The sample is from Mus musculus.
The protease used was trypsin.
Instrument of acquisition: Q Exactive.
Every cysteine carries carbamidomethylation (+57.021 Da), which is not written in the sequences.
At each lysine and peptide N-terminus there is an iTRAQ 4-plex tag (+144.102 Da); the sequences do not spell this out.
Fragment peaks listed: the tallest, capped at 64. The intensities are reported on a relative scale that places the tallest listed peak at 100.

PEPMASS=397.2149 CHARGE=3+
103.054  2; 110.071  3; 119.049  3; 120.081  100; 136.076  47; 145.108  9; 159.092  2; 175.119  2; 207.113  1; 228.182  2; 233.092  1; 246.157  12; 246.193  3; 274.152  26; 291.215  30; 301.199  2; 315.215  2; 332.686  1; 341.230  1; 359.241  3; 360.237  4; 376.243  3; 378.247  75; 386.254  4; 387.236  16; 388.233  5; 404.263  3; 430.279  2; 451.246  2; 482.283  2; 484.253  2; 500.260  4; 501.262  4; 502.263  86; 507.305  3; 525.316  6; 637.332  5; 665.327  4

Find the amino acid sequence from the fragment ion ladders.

Taking the precursor at m/z 397.2149 with its charge of 3+, we get a neutral mass of 1188.623 Da.

y-ion ladder, read starting at the C-terminus, from H2O plus a proton (19.018):
y1 291.215: +272.197 = K(+144.10)
y2 378.247: +87.032 = S
y3 525.316: +147.069 = F
From the last y ion up to MH+: 664.31 = an open gap

Stepping through the b ions from the N-terminus, beginning from a proton (1.007):
b1 274.152: +273.145 = E with the terminal +144.10
b2 387.236: +113.084 = L/I
b3 502.263: +115.027 = D
b4 665.327: +163.064 = Y
MH+ - H2O - last b ion: 506.29 = an open gap

The match is the peptide ELDYFSK. Its calculated mass is 1188.627 Da. Telling L from I takes more than these masses.

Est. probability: 99%
Peak annotations:
120.081 imm F
136.076 imm Y
145.108 intact tag
246.157 a1
274.152 b1
291.215 y1
359.241 a2
360.237 y2-H2O
378.247 y2
387.236 b2
484.253 b3-H2O
502.263 b3
507.305 y3-H2O
525.316 y3
637.332 a4
665.327 b4